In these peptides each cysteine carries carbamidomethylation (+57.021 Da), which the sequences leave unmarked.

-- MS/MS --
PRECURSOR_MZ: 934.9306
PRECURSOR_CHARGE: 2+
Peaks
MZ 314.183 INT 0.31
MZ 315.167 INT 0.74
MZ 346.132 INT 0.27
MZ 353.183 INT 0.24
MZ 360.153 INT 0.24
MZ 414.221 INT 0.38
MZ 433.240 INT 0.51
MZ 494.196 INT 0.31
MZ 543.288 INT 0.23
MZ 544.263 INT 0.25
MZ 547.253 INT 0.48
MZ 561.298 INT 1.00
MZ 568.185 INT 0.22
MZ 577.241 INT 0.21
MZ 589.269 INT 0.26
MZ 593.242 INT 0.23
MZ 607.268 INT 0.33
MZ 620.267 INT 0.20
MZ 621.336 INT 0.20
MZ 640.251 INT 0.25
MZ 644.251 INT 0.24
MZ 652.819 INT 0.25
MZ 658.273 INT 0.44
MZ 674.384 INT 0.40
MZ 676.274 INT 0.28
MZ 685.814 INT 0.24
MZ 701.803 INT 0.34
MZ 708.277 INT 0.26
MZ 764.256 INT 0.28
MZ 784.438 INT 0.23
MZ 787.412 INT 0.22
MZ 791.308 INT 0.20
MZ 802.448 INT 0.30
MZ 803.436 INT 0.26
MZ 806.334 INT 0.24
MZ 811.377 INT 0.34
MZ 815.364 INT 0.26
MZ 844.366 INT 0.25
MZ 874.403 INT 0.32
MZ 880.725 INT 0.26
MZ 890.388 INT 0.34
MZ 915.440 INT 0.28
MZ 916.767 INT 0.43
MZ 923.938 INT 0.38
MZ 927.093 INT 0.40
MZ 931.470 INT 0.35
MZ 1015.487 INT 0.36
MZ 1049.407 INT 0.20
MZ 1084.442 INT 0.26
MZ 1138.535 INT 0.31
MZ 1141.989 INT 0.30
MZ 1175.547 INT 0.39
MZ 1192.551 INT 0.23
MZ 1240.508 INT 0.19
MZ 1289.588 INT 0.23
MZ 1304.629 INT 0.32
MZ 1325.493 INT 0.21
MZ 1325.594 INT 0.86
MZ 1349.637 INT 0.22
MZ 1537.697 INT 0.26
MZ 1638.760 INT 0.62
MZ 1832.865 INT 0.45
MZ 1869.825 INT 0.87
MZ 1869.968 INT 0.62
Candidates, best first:
1) TEFSTQEDEQLQTQGK	90%
Modified residues: none | Formula: C77H121N21O33 | Bond coverage: 7 of 15 | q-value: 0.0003 | Measured neutral mass: 1867.847 Da | Residues whose order the peaks leave open: T1-E2, F3-Q6, E7-D8, T13-K16
Fragment assignments:
314.183  y3-H2O
315.167  y3-NH3
360.153  b3-H2O
433.240  y4
543.288  y5-H2O
544.263  y5-NH3
561.298  y5
674.384  y6
784.438  y7-H2O
802.448  y7
811.377  y14-NH3++
931.470  y8
1049.407  b9-H2O
1175.547  y10
1638.760  y14

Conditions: Origin (species): Mus musculus. The protease used was trypsin. The instrument was timsTOF Pro. These are deconvoluted peaks, so an ion of higher charge, the precursor included, can appear at its 1+ m/z.